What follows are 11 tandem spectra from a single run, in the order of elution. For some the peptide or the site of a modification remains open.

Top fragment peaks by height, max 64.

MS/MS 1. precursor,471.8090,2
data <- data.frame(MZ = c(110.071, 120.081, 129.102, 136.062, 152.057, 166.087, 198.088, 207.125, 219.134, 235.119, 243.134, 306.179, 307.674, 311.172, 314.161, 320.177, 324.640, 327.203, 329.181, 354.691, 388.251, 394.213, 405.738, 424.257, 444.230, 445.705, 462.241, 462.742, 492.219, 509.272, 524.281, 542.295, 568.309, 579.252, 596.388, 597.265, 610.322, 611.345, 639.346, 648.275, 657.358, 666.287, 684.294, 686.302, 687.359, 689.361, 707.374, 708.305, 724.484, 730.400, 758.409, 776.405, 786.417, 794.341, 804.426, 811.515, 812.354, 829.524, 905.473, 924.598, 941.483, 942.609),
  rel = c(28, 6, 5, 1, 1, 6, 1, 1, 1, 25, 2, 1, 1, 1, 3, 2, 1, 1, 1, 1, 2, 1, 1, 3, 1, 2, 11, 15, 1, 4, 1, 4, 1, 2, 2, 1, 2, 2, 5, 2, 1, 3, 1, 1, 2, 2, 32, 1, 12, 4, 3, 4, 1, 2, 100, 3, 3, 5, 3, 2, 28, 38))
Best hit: unidentified
A peptide near this m/z would explain some peaks: HPPTKGSAF, 2+, precursor 471.25. Ions: y1 = 166.09 | b2 = 235.12 | y5 = 509.27 | y6 = 610.32 | y7 = 707.37 | b8 = 776.41 | y8 = 804.43

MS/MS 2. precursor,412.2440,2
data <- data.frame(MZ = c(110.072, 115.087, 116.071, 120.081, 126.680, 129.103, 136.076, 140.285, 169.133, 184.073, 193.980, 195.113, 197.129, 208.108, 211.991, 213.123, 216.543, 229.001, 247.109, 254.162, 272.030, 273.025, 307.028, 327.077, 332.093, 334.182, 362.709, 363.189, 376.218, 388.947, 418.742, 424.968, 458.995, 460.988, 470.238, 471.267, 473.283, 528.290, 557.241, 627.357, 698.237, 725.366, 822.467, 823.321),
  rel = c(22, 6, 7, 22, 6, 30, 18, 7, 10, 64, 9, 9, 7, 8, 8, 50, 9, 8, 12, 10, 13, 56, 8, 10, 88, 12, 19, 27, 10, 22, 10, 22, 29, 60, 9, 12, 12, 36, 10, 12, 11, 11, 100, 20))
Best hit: unknown

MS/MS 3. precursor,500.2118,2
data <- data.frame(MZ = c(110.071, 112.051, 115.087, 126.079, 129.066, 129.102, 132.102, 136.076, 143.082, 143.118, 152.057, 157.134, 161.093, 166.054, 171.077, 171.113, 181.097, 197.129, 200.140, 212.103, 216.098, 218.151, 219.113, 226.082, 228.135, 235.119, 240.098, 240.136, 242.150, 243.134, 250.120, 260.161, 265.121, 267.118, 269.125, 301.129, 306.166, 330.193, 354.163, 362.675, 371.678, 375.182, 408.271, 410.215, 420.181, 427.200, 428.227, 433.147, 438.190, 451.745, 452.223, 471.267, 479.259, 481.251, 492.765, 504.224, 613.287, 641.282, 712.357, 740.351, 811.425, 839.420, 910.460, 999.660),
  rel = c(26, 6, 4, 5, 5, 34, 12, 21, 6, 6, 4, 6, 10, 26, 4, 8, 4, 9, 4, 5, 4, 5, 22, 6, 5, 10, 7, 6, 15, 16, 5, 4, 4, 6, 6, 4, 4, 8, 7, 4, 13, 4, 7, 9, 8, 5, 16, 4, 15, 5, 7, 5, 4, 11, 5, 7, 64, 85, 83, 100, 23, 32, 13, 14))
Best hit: unidentified

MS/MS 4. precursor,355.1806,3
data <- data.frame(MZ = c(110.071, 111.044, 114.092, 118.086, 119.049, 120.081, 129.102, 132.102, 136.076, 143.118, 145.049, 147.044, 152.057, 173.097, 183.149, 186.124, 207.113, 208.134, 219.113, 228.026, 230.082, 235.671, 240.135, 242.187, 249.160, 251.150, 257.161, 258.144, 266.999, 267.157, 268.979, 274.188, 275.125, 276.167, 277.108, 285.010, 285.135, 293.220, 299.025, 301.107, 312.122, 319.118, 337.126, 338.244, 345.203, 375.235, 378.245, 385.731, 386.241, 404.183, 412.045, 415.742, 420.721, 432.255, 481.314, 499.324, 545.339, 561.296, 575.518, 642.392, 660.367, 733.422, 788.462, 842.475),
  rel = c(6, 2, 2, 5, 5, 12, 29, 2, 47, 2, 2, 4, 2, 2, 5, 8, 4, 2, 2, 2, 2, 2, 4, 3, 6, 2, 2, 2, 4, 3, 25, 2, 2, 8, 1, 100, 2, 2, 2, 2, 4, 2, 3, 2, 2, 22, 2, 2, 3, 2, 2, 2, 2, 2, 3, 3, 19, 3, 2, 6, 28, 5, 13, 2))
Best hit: no reliable match

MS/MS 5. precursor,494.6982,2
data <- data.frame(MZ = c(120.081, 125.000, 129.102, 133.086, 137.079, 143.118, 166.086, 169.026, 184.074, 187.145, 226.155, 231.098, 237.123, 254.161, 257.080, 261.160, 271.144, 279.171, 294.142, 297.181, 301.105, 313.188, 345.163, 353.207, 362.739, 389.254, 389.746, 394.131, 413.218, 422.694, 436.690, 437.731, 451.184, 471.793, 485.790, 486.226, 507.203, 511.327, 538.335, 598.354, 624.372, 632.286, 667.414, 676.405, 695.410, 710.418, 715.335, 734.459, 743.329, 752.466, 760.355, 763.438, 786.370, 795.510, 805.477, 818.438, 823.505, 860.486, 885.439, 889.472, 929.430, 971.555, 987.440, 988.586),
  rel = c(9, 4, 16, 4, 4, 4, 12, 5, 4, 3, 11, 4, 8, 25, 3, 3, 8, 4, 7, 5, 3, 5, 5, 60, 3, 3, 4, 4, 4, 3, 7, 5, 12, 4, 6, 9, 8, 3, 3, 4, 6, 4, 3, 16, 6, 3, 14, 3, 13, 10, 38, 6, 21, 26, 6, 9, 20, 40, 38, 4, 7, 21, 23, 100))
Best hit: unidentified
A peptide near this m/z would explain some peaks: KPSPKTIAF, 2+, precursor 494.80. Ions: y1 = 166.09 | b2 = 226.16 | y2 = 237.12 | b3 = 313.19 | b5 = 538.34 | y6 = 676.41 | b7 = 752.47 | y7 = 763.44 | b8 = 823.51 | y8 = 860.49

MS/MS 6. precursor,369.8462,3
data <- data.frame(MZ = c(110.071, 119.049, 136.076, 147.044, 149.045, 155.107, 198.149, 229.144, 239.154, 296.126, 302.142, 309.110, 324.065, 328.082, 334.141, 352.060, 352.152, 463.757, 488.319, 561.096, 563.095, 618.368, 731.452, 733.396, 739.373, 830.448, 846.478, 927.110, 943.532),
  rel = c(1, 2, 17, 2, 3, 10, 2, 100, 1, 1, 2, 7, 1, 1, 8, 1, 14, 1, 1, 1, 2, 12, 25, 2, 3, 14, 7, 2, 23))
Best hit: unknown

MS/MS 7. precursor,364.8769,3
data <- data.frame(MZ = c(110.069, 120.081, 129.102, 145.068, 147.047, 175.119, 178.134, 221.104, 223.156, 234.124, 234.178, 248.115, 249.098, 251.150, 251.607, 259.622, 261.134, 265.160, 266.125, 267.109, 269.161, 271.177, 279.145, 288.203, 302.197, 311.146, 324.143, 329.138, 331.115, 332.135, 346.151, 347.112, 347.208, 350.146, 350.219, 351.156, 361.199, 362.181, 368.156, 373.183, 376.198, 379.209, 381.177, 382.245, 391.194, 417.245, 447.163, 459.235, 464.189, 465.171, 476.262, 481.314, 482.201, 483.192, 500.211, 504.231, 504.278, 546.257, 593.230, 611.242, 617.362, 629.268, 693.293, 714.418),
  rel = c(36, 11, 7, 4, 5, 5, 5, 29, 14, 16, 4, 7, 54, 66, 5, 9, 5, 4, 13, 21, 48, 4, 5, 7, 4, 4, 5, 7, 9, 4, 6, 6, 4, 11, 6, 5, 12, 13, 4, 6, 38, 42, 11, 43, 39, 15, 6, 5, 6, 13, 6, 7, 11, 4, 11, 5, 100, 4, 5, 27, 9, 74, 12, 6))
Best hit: QHLPLSERI, 98%
Chemical formula: C48H81N15O14
Bond coverage: 6 of 8
Order taken from the database: Q1-H2, R8-I9
Peak assignments: imm. H = 110.07 | b2-18 = 248.12 | b2-17 = 249.10 | b2 = 266.13 | y2-17 = 271.18 | y2 = 288.20 | b3-18 = 361.20 | b3-17 = 362.18 | int. SER = 373.18 | b3 = 379.21 | y3 = 417.25 | b4-17 = 459.24 | b4 = 476.26 | y4 = 504.28 | y5 = 617.36 | y6 = 714.42

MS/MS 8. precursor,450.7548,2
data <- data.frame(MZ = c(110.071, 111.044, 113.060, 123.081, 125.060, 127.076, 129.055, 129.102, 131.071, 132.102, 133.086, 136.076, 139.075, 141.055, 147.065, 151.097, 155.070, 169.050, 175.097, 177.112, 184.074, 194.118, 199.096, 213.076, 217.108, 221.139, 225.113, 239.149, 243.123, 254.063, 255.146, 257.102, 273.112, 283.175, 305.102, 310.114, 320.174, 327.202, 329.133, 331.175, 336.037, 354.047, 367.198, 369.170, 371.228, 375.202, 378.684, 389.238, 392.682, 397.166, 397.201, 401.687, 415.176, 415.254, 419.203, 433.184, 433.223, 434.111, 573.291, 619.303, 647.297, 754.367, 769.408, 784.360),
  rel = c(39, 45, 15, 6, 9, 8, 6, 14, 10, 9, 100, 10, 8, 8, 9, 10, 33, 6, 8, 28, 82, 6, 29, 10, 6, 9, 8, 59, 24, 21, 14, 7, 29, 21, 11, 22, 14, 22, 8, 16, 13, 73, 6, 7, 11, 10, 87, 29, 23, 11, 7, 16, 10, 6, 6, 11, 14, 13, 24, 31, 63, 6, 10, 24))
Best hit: unidentified

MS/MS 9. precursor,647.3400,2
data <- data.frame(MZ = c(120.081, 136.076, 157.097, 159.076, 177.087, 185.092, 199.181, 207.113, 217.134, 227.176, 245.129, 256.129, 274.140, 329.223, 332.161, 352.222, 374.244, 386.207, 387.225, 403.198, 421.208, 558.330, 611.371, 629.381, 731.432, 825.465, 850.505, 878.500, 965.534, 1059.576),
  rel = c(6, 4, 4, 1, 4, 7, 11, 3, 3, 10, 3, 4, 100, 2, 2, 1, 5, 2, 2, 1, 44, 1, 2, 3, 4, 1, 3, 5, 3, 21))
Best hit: AYPHRLNLFY, 60%
Peak assignments: imm. F = 120.08 | imm. Y = 136.08 | a2 = 207.11 | b3 = 332.16 | y6 = 825.47 | b8 = 965.53 | y8 = 1059.58

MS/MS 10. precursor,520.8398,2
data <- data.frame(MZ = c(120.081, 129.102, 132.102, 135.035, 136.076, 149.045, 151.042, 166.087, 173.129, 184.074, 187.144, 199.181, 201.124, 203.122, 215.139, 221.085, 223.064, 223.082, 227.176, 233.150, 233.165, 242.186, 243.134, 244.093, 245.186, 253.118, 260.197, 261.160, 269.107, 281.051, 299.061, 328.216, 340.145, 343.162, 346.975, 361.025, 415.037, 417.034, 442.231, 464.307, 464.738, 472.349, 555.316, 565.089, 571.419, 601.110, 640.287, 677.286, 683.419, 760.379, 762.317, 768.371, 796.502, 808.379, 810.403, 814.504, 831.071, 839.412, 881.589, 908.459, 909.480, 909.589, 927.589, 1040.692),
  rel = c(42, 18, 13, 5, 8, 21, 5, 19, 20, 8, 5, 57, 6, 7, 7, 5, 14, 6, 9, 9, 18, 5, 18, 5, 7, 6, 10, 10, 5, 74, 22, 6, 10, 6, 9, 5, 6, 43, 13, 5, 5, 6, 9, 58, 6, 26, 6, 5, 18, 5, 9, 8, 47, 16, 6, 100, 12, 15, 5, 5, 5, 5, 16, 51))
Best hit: IINEVVLKL, 95%
Chemical formula: C49H89N11O13
Bond coverage: 6 of 8
Order taken from the database: N3-E4, V6-L7
Peak assignments: y1 = 132.10 | a2 = 199.18 | b2 = 227.18 | y2-18 = 242.19 | y2 = 260.20 | int. NEV = 343.16 | int. NEVV = 442.23 | y4 = 472.35 | y5 = 571.42 | y7-18 = 796.50 | y7 = 814.50 | y8 = 927.59

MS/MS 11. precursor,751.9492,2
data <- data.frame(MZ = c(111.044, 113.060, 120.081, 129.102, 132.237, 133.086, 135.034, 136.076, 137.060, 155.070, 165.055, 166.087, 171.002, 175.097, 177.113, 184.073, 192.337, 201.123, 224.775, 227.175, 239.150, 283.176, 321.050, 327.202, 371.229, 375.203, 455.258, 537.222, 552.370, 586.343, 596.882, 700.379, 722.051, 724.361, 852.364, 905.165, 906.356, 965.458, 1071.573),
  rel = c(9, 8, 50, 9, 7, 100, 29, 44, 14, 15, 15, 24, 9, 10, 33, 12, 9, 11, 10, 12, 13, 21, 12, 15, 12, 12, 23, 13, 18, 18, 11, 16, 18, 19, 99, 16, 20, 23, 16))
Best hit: not identified

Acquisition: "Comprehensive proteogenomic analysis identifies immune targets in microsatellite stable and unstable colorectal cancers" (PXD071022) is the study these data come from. The sample under study is from Homo sapiens. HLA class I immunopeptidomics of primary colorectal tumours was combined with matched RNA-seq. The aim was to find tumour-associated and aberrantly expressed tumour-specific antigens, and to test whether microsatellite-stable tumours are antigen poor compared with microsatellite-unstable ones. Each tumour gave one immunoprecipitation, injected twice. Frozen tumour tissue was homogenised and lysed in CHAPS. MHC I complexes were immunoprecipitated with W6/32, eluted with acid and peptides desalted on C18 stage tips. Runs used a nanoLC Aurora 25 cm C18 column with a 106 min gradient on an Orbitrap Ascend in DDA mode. Experimental condition: material: primary tumor tissue (colon); clinical group: colorectal adenocarcinoma; extract: HLA class I peptides (W6/32 immunoprecipitation). No protease was added before measurement. Data acquired on Orbitrap Ascend.